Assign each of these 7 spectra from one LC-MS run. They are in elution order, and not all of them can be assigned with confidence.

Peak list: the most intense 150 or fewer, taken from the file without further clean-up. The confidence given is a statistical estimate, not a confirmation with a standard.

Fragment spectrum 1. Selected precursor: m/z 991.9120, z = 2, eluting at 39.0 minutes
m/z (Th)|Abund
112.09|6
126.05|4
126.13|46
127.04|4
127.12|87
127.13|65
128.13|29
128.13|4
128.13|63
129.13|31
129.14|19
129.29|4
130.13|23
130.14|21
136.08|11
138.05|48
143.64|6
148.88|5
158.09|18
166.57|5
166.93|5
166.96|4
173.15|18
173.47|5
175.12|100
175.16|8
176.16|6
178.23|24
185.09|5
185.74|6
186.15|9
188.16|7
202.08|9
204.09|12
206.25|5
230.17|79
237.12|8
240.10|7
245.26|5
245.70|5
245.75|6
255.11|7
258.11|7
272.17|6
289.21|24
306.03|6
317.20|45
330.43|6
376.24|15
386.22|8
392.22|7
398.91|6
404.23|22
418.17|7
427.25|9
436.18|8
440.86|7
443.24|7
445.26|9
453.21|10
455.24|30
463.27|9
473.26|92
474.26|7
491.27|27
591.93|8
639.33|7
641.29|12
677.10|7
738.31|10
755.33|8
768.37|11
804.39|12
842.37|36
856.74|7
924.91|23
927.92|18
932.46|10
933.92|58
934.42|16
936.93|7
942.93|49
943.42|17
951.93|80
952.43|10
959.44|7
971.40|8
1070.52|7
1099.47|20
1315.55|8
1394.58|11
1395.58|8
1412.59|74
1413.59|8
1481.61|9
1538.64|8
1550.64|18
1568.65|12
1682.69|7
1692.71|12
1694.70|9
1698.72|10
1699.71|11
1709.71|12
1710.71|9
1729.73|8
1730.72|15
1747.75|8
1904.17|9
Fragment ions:
175.12: y1 +R
453.21: y3 +YD
641.29: y5 +ST
755.33: y6 +N
842.37: y7 +S
971.40: y8 +E
1099.47: y9 +Q
1315.55: y11 +SE
1412.59: y12 +P
317.20: b1 +(tmt)-S
404.23: b2 +S
158.09: y1-NH3
436.18: y3-NH3
738.31: y6-NH3
1394.58: y12-H2O
1481.61: y13-H3PO4
1568.65: y14-H3PO4
386.22: b2-H2O
473.26: b3-H3PO4
289.21: a1
376.24: a2
942.93: precursor-H3PO4++
185.09: internal PS
202.08: internal SN
240.10: internal EQ-H2O
258.11: internal EQ
112.09: R-NH3 immonium
136.08: Y immonium
230.17: intact tag
126.13: reporter ion
127.12: reporter ion
127.13: reporter ion
128.13: reporter ion
128.13: reporter ion
128.13: reporter ion
129.13: reporter ion
129.14: reporter ion
130.13: reporter ion
130.14: reporter ion
474.26: b3-H3PO4 isotope
943.42: precursor-H3PO4++ isotope
1395.58: y12-H2O isotope
1413.59: y12 isotope
Candidate: (tmt)-SSS(ph)PSEQESNSTYDR
Match confidence: highly likely
Lower-ranked matches: (tmt)-SSSPS(ph)EQESNSTYDR (less likely)
The fragments leave the site open.
Mass error: -0.5 ppm
Intensity explained: 60%
Backbone bonds with an ion: 11 of 14
Order taken from the database: S5-E6, S11-T12, Y13-D14

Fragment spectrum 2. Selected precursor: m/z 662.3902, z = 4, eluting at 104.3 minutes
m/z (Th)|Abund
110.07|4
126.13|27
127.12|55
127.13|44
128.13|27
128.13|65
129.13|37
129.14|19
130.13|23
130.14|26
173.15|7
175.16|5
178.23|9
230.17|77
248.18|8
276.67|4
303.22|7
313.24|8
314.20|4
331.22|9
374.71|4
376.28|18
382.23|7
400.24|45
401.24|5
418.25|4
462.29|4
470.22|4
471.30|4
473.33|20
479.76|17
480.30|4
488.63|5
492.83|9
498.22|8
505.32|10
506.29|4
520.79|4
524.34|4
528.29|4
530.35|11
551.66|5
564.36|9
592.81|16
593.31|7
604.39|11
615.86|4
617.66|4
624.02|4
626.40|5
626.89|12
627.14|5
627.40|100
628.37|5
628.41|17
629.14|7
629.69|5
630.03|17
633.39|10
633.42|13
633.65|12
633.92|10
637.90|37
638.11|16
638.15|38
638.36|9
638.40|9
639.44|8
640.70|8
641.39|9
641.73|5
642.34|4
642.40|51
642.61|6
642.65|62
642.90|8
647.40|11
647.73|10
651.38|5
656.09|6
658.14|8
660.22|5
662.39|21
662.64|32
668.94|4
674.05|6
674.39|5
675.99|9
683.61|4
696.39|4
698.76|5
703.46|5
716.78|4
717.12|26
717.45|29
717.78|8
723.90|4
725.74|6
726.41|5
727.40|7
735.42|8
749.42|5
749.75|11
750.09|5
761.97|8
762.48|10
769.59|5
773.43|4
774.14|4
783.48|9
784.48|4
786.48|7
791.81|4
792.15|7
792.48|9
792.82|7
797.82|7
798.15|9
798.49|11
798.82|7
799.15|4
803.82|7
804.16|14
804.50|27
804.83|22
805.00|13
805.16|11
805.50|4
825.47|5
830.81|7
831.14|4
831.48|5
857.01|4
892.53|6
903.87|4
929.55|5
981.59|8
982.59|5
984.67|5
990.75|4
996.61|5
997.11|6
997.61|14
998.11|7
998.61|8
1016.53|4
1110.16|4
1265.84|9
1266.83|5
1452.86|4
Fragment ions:
376.28: y1 +K(tmt)
473.33: y2 +P
530.35: y3 +G
627.40: y4 +P
314.20: y4++
984.67: y5 +K(tmt)
492.83: y5++
1265.84: y8 +PAL
633.42: y8++
668.94: y9++ +A
804.50: y12++ +PSS
717.12: y15+++ +PSK(tmt)
331.22: b1 +(tmt)-T
498.22: b2 +S(ph)
674.05: b13+++
703.46: y10-H2O++
400.24: b2-H3PO4
471.30: b5-H3PO4++
726.41: b11-H3PO4++
303.22: a1
470.22: a2
637.90: precursor-H3PO4++++
658.14: precursor-NH3++++
662.39: precursor++++
639.44: internal PALK(tmt)
230.17: intact tag
126.13: reporter ion
127.12: reporter ion
127.13: reporter ion
128.13: reporter ion
128.13: reporter ion
129.13: reporter ion
129.14: reporter ion
130.13: reporter ion
130.14: reporter ion
401.24: b2-H3PO4 isotope
628.41: y4 isotope
633.92: y8++ isotope
638.15: precursor-H3PO4++++ isotope
638.40: precursor-H3PO4++++ 2nd isotope
662.64: precursor++++ isotope
674.39: b13+++ isotope
717.45: y15+++ isotope
717.78: y15+++ 2nd isotope
805.00: y12++ isotope
805.50: y12++ 2nd isotope
1266.83: y8 isotope
Candidate: (tmt)-TS(ph)PSK(tmt)PSSAPALK(tmt)PGPK(tmt)
Match confidence: highly likely
Lower-ranked matches: (tmt)-TSPS(ph)K(tmt)PSSAPALK(tmt)PGPK(tmt) (less likely)
The fragments leave the site open.
Mass error: -0.4 ppm
Intensity explained: 55%
Backbone bonds with an ion: 10 of 16
Order taken from the database: P3-K5, P6-S8, P10-L12

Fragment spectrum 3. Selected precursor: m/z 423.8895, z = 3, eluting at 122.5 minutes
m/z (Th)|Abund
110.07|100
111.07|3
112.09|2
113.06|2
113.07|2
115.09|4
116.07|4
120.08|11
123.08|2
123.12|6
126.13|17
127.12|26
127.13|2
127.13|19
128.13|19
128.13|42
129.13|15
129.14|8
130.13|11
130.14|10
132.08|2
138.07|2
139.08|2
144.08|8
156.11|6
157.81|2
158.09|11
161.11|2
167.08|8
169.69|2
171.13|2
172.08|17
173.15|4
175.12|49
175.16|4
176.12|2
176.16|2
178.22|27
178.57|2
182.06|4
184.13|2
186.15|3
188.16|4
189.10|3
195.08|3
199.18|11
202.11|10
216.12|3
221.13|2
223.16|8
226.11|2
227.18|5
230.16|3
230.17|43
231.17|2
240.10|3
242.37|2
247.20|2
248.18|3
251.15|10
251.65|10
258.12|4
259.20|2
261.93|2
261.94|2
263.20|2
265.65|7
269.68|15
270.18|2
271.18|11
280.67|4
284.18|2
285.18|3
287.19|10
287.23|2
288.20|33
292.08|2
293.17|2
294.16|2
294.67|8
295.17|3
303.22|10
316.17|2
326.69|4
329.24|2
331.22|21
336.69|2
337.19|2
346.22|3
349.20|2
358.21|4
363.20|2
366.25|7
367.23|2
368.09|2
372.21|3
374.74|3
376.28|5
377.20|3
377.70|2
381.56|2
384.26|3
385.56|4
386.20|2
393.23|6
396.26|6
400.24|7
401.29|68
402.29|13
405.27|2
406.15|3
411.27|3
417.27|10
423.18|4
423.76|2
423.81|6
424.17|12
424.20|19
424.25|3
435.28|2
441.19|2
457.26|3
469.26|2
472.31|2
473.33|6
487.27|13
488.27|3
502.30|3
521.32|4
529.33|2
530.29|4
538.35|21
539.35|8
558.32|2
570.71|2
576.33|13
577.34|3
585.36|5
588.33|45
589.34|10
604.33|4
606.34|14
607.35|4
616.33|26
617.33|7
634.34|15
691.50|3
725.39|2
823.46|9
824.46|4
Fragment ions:
175.12: y1 +R
288.20: y2 +L
401.29: y3 +L
538.35: y4 +H
269.68: y4++
331.22: b1 +(tmt)-T
158.09: y1-NH3
271.18: y2-NH3
384.26: y3-NH3
521.32: y4-NH3
400.24: b2-H3PO4
487.27: b3-H3PO4
634.34: b4-H3PO4
386.20: b5-H3PO4++
303.22: a1
199.18: internal LL-CO
223.16: internal HL-CO
227.18: internal LL
251.15: internal HL
110.07: H immonium
112.09: R-NH3 immonium
120.08: F immonium
230.17: intact tag
126.13: reporter ion
127.12: reporter ion
127.13: reporter ion
127.13: reporter ion
128.13: reporter ion
128.13: reporter ion
129.13: reporter ion
129.14: reporter ion
130.13: reporter ion
130.14: reporter ion
111.07: H immonium isotope
176.12: y1 isotope
231.17: intact tag isotope
270.18: y4++ isotope
402.29: y3 isotope
488.27: b3-H3PO4 isotope
539.35: y4 isotope
Candidate: (tmt)-TS(ph)SFHLLR
Match confidence: about even
Lower-ranked matches: (tmt)-TSS(ph)FHLLR (about even)
The fragments leave the site open.

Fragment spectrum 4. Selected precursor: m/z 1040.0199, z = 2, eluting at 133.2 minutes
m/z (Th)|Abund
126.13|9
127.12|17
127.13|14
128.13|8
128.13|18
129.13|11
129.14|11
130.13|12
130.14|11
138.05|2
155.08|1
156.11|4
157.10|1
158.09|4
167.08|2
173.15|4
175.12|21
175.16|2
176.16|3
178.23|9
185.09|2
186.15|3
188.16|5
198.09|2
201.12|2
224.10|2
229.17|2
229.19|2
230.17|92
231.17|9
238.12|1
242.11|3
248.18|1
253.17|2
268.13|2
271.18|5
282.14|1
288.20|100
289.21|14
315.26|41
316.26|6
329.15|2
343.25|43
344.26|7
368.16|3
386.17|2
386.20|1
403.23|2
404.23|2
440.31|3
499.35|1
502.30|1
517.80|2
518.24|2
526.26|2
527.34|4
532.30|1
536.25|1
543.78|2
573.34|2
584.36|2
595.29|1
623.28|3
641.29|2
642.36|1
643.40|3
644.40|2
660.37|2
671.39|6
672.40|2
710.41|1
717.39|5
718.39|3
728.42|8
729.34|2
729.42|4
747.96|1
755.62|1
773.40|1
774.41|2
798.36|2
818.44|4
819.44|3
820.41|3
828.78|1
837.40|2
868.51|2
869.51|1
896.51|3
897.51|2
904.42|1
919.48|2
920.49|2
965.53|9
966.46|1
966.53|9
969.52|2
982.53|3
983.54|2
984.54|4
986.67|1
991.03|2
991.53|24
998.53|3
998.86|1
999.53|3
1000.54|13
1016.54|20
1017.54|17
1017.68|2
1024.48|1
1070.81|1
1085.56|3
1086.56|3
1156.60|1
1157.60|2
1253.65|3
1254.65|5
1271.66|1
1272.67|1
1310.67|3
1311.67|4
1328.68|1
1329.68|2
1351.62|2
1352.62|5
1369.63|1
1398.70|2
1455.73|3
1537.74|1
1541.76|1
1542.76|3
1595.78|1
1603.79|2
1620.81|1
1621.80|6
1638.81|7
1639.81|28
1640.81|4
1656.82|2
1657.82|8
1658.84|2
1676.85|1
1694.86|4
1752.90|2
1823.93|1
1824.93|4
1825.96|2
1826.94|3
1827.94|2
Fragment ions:
175.12: y1 +R
288.20: y2 +I
403.23: y3 +D
502.30: y4 +V
573.34: y5 +A
660.37: y6 +S
717.39: y7 +G
818.44: y8 +T
919.48: y9 +T
1016.54: y10 +P
1351.62: y13 +PAS(ph)
343.25: b1 +(tmt)-L
440.31: b2 +P
527.34: b3 +S
584.36: b4 +G
671.39: b5 +S
728.42: b6 +G
896.51: b8 +PA
158.09: y1-NH3
271.18: y2-NH3
386.20: y3-NH3
642.36: y6-H2O
998.53: y10-H2O
1085.56: y11-H3PO4
1156.60: y12-H3PO4
1253.65: y13-H3PO4
1310.67: y14-H3PO4
1541.76: y17-H3PO4
1638.81: y18-H3PO4
710.41: b6-H2O
965.53: b9-H3PO4
315.26: a1
499.35: a3
643.40: a5
868.51: a8
991.03: precursor-H3PO4++
155.08: internal GP
157.10: internal PS-CO
167.08: internal PS-H2O
185.09: internal PS
224.10: internal PSG-H2O
242.11: internal PSG
329.15: internal PSGS
386.17: internal PSGSG
230.17: intact tag
126.13: reporter ion
127.12: reporter ion
127.13: reporter ion
128.13: reporter ion
128.13: reporter ion
129.13: reporter ion
129.14: reporter ion
130.13: reporter ion
130.14: reporter ion
231.17: intact tag isotope
289.21: y2 isotope
316.26: a1 isotope
344.26: b1 isotope
644.40: a5 isotope
672.40: b5 isotope
718.39: y7 isotope
729.42: b6 isotope
819.44: y8 isotope
869.51: a8 isotope
897.51: b8 isotope
966.53: b9-H3PO4 isotope
1017.54: y10 isotope
1086.56: y11-H3PO4 isotope
1157.60: y12-H3PO4 isotope
1254.65: y13-H3PO4 isotope
1311.67: y14-H3PO4 isotope
1542.76: y17-H3PO4 isotope
Candidate: (tmt)-LPSGSGPAS(ph)PTTGSAVDIR
Match confidence: almost certain
Lower-ranked matches: nothing close
Mass error: +0.2 ppm
Intensity explained: 73%
Backbone bonds with an ion: 17 of 18
Order taken from the database: P7-A8

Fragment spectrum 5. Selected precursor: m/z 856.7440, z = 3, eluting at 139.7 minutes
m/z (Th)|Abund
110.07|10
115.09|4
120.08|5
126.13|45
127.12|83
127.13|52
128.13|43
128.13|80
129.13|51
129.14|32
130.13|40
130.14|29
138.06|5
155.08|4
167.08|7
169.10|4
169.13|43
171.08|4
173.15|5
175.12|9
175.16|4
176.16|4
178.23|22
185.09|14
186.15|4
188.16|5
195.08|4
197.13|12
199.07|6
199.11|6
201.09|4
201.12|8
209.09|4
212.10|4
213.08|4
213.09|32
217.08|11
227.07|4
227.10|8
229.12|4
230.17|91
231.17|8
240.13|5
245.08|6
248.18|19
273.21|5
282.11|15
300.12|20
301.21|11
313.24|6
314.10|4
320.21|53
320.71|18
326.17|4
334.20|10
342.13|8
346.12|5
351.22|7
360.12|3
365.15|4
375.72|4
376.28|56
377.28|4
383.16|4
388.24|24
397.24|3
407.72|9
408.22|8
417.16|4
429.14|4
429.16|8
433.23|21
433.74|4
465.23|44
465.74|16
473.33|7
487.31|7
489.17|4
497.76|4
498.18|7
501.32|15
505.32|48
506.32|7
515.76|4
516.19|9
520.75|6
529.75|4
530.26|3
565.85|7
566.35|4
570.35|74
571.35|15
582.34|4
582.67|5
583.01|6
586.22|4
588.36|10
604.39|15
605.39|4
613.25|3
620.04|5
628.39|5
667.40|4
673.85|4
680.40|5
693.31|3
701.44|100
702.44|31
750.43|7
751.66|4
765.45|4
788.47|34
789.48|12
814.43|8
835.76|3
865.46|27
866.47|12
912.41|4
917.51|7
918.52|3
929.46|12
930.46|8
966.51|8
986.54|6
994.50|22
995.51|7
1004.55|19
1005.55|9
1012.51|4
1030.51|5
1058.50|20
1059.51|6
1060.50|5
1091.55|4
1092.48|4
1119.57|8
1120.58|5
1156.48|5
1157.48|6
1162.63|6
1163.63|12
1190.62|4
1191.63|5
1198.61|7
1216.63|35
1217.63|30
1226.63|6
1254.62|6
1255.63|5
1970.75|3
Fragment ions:
376.28: y1 +K(tmt)
505.32: y2 +E
604.39: y3 +V
701.44: y4 +P
351.22: y4++
788.47: y5 +S
917.51: y6 +E
1004.55: y7 +S
1119.57: y8 +D
1216.63: y9 +P
301.21: b1 +(tmt)-A
388.24: b2 +S
501.32: b3 +L
912.41: b6 +S(ph)PM(ox)
1156.48: b8 +DE
487.31: y2-H2O
986.54: y7-H2O
1198.61: y9-H2O
570.35: b4-H3PO4
667.40: b5-H3PO4
814.43: b6-H3PO4
929.46: b7-H3PO4
1058.50: b8-H3PO4
1092.48: b8-CH4SO
1254.62: b10-H3PO4
273.21: a1
473.33: a3
167.08: internal SP-H2O
169.13: internal PV-CO
185.09: internal SP
197.13: internal PV
199.07: internal SE-H2O
199.11: internal EP-CO
201.12: internal SL
209.09: internal EP-H2O
213.09: internal PD
217.08: internal SE
227.07: internal DE-H2O
227.10: internal EP
229.12: internal VE
245.08: internal DE
282.11: internal PDS-H2O
300.12: internal PDS
326.17: internal EPV
342.13: internal DEP
360.12: internal PM(ox)D
429.16: internal PDSE
489.17: internal PM(ox)DE
516.19: internal PDSES
586.22: internal PM(ox)DEP
613.25: internal PDSESP
230.17: intact tag
126.13: reporter ion
127.12: reporter ion
127.13: reporter ion
128.13: reporter ion
128.13: reporter ion
129.13: reporter ion
129.14: reporter ion
130.13: reporter ion
130.14: reporter ion
231.17: intact tag isotope
377.28: y1 isotope
506.32: y2 isotope
571.35: b4-H3PO4 isotope
605.39: y3 isotope
702.44: y4 isotope
789.48: y5 isotope
918.52: y6 isotope
930.46: b7-H3PO4 isotope
1005.55: y7 isotope
1059.51: b8-H3PO4 isotope
1060.50: b8-H3PO4 2nd isotope
1120.58: y8 isotope
1157.48: b8 isotope
1217.63: y9 isotope
1255.63: b10-H3PO4 isotope
Candidate: (tmt)-ASLS(ph)PM(ox)DEPVPDSESPVEK(tmt)
Match confidence: almost certain
Lower-ranked matches: nothing close
Mass error: -0.7 ppm
Intensity explained: 72%
Backbone bonds with an ion: 14 of 18
Order taken from the database: S4-M6, D7-E8, P9-V10

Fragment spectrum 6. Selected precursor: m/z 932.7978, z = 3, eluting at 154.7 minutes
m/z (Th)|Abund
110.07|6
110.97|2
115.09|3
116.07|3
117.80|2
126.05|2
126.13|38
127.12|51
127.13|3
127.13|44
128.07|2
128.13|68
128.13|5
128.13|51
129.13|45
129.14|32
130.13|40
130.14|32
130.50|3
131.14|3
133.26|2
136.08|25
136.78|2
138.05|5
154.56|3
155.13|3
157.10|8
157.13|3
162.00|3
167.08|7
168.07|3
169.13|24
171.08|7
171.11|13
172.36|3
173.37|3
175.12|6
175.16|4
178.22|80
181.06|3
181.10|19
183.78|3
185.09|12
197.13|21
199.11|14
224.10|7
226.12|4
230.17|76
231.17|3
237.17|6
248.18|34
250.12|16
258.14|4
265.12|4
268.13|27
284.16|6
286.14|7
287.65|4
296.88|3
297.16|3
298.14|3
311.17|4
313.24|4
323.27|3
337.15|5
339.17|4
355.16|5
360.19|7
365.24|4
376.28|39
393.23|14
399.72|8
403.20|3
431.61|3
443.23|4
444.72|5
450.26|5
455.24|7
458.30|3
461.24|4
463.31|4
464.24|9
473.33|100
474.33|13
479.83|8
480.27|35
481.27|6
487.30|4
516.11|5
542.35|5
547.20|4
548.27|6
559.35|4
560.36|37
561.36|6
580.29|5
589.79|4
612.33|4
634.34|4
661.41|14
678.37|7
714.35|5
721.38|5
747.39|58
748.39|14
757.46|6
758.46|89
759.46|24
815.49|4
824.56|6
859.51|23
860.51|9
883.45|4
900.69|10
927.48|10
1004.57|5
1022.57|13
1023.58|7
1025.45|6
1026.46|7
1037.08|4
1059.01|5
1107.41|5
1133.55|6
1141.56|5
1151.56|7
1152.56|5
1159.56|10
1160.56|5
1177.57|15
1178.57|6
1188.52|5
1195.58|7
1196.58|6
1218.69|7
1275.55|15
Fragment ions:
376.28: y1 +K(tmt)
473.33: y2 +P
237.17: y2++
560.36: y3 +S
661.41: y4 +T
758.46: y5 +P
859.51: y6 +T
1022.57: y7 +Y
1218.69: y9 +PV
393.23: b1 +(tmt)-Y
480.27: b2 +S
678.37: b4 +PT
542.35: y3-H2O
1004.57: y7-H2O
747.39: b5-H3PO4
1025.45: b7-H2O
1188.52: b8-H2O
1195.58: b9-H3PO4
1275.55: b9-H2O
365.24: a1
157.10: internal SP-CO
167.08: internal SP-H2O
169.13: internal PV-CO
171.11: internal PT-CO
181.10: internal PT-H2O
185.09: internal SP
197.13: internal PV
199.11: internal PT
265.12: internal TY
268.13: internal SPT-H2O
284.16: internal SPV
286.14: internal SPT
360.19: internal PVY
461.24: internal PVYT
136.08: Y immonium
230.17: intact tag
126.13: reporter ion
127.12: reporter ion
127.13: reporter ion
127.13: reporter ion
128.13: reporter ion
128.13: reporter ion
128.13: reporter ion
129.13: reporter ion
129.14: reporter ion
130.13: reporter ion
130.14: reporter ion
131.14: reporter ion
231.17: intact tag isotope
474.33: y2 isotope
481.27: b2 isotope
561.36: y3 isotope
748.39: b5-H3PO4 isotope
759.46: y5 isotope
860.51: y6 isotope
1023.58: y7 isotope
1026.46: b7-H2O isotope
1196.58: b9-H3PO4 isotope
Candidate: (tmt)-YSPTS(ph)PTYSPTSPVYTPTSPK(tmt)
Match confidence: almost certain
Lower-ranked matches: nothing close
Mass error: +0.1 ppm
Intensity explained: 72%
Backbone bonds with an ion: 11 of 20
Order taken from the database: P3-T4, S5-S12, P13-V14

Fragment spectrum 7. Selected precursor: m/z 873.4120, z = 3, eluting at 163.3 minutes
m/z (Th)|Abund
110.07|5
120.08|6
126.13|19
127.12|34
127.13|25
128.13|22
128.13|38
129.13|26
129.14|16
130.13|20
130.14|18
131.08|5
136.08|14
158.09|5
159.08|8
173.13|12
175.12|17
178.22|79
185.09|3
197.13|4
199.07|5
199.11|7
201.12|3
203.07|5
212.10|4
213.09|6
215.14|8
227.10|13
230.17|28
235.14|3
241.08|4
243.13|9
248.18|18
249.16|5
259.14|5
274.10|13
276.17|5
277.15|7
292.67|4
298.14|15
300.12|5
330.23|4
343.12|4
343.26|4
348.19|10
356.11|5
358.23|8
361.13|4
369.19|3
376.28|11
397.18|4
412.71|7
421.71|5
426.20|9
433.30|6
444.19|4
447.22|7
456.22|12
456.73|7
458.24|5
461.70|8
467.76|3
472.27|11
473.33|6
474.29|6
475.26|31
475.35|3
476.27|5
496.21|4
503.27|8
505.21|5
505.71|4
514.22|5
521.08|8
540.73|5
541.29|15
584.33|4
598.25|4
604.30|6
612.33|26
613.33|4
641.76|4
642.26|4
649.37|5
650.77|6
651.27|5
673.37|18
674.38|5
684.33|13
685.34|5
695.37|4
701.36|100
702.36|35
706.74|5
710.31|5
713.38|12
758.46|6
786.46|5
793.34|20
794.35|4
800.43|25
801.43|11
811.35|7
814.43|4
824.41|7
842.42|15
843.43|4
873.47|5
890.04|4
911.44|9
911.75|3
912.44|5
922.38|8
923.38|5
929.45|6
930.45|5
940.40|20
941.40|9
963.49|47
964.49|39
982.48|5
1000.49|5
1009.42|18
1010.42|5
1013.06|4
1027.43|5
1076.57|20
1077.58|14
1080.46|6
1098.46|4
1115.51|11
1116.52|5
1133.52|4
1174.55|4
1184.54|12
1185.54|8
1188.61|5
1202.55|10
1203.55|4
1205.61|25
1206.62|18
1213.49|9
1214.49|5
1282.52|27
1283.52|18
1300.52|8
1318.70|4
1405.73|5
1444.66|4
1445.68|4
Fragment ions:
175.12: y1 +R
276.17: y2 +T
475.26: y4 +AQ
604.30: y5 +E
701.36: y6 +P
800.43: y7 +V
963.49: y8 +Y
1076.57: y9 +I
1205.61: y10 +E
1318.70: y11 +I
1405.73: y12 +S
358.23: b1 +(tmt)-Q
472.27: b2 +N
710.31: b4 +S(ph)A
811.35: b5 +T
940.40: b6 +E
1027.43: b7 +S
1098.46: b8 +A
1213.49: b9 +D
1300.52: b10 +S
158.09: y1-NH3
259.14: y2-NH3
458.24: y4-NH3
684.33: y6-NH3
541.29: b3-H3PO4
612.33: b4-H3PO4
713.38: b5-H3PO4
793.34: b5-H2O
842.42: b6-H3PO4
922.38: b6-H2O
929.45: b7-H3PO4
1009.42: b7-H2O
1000.49: b8-H3PO4
1080.46: b8-H2O
1115.51: b9-H3PO4
1202.55: b10-H3PO4
1282.52: b10-H2O
1444.66: b12-H3PO4
330.23: a1
131.08: internal SA-CO
159.08: internal SA
173.13: internal SI-CO
197.13: internal VP
199.11: internal PE-CO
201.12: internal SI
203.07: internal DS
215.14: internal IE-CO
227.10: internal PE
243.13: internal IE
249.16: internal IY-CO
274.10: internal SAD
277.15: internal IY
298.14: internal PEA
361.13: internal SADS
426.20: internal PEAQ
136.08: Y immonium
230.17: intact tag
126.13: reporter ion
127.12: reporter ion
127.13: reporter ion
128.13: reporter ion
128.13: reporter ion
129.13: reporter ion
129.14: reporter ion
130.13: reporter ion
130.14: reporter ion
476.27: y4 isotope
613.33: b4-H3PO4 isotope
685.34: y6-NH3 isotope
702.36: y6 isotope
794.35: b5-H2O isotope
801.43: y7 isotope
843.43: b6-H3PO4 isotope
923.38: b6-H2O isotope
930.45: b7-H3PO4 isotope
941.40: b6 isotope
964.49: y8 isotope
1010.42: b7-H2O isotope
1077.58: y9 isotope
1116.52: b9-H3PO4 isotope
1203.55: b10-H3PO4 isotope
1206.62: y10 isotope
1214.49: b9 isotope
1283.52: b10-H2O isotope
Candidate: (tmt)-QNS(ph)ATESADSIEIYVPEAQTR
Match confidence: almost certain
Lower-ranked matches: nothing close
Mass error: +1.1 ppm
Intensity explained: 72%
Backbone bonds with an ion: 18 of 20
Order taken from the database: S3-A4, A18-Q19

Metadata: Taxonomy: Mus musculus. Phosphoproteomic comparison of IRE1 knockout mouse embryonic fibroblasts with knockout cells re-expressing HA-tagged IRE1, grown in 25 mM glucose medium. Biological replicates of both genotypes were TMT-labelled, pooled and analysed in a single multiplexed run after phosphopeptide enrichment. Experimental condition: strain: mouse embryonic fibroblasts; material: cells; medium: 25 mM glucose medium; extract: Fe-NTA phosphopeptide enrichment; mixed genotypes: IRE1 knockout and IRE1 knockout with IRE1-HA re-expression. Proteins were cut into peptides with trypsin. Note that the data were acquired on Orbitrap Fusion Lumos with HCD fragmentation.